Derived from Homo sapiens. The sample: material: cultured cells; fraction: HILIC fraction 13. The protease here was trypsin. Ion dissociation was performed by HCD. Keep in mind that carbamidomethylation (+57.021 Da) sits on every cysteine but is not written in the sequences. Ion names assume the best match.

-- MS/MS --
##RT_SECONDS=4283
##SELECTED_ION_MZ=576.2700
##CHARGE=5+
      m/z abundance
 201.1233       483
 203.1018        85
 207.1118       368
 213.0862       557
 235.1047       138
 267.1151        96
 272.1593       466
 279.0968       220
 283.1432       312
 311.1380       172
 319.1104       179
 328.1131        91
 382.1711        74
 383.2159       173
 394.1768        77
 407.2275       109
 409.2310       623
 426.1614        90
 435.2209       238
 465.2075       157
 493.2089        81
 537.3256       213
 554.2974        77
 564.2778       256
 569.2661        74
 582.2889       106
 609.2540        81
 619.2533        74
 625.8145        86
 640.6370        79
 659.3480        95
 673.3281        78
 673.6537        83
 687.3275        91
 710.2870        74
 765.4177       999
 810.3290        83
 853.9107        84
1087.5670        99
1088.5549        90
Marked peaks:
b2 201.12
internal-DP 213.09
b3 272.16
internal-YD 279.10
internal-YF-CO 283.14
internal-YF 311.14
internal-DPD 328.11
y6 2+ 383.22
a4 407.23
y3 409.23
b4 435.22
y4 537.33
a5 554.30
b5-H2O 564.28
b5 582.29
y11 2+ 625.81
y18 3+ 673.33
y6 765.42
y15 2+ 853.91
y10 1087.57
Proposed peptide: TVAYFYDPDVGN[Deamidated]FHYGAGHPMKPHR (90%)
Modified residues: deamidation on N12
Matched intensity: 71%
Organism: Homo sapiens
Precursor neutral mass: 2876.314 Da
Residues whose order the peaks leave open: T1-V2, Y6-D7, P8-V10, G11-H14, G16-H19, P20-M21, P23-R25